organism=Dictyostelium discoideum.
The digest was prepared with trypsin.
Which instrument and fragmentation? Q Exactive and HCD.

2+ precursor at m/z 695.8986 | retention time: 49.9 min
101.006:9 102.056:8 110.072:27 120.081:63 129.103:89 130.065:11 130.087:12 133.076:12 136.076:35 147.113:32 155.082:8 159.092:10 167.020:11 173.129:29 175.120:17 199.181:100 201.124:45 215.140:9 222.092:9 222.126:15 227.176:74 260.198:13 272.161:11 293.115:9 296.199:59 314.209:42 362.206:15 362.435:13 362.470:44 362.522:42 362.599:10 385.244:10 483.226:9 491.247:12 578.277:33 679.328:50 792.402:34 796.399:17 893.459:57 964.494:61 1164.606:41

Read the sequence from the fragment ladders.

At charge 2+, a precursor m/z of 695.8986 gives a neutral mass of 1389.783 Da.

y series, read from the C-terminus, starting from water plus a proton (19.018):
y1 147.113: +128.095 = K
y3 362.206: +215.093 = maybe N + T, or Q + S; order not shown
y4 491.247: +129.041 = E
y5 578.277: +87.030 = S
y6 679.328: +101.051 = T
y7 792.402: +113.074 = L/I
y8 893.459: +101.057 = T
y9 964.494: +71.035 = A
y11 1164.606: +200.112 = maybe L/I + S, or T + V; order not shown
MH+ exceeds the last y ion by 226.18, corresponding to a gap consistent with L/I + L/I

Reading from the N-terminal end, the b series starts at a proton (1.007):
b2 227.176: +226.169 = a gap consistent with L/I + L/I
b3 314.209: +87.033 = S

b 314.209 plus y 964.494 differs from the neutral mass plus two protons by 113.09 = L/I

What the steps support is [gap 226.169]SLATLTSE[gap 215.093]K; they leave the rest open. Each L may be isoleucine.

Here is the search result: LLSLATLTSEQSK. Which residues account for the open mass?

226.169: LL, 226.168 by calculation
215.093: QS, 215.091 by calculation
Peptide mass: 1389.772 Da (calculated).

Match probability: 99%
Assignments:
a_2	199.181
y_1-H2O	129.103
b_2	227.176
y_9	964.494
b_3-H2O	296.199
y_8	893.459
y_6	679.328
LS internal	201.124
b_3	314.209
y_11	1164.606
y_7	792.402
y_5	578.277
y_1	147.113
LS-CO internal	173.129
y_3	362.206
y_1-NH3	130.087
y_4	491.247
SLA internal	272.161
LSLA internal	385.244
TL internal	215.140
imm(E)	102.056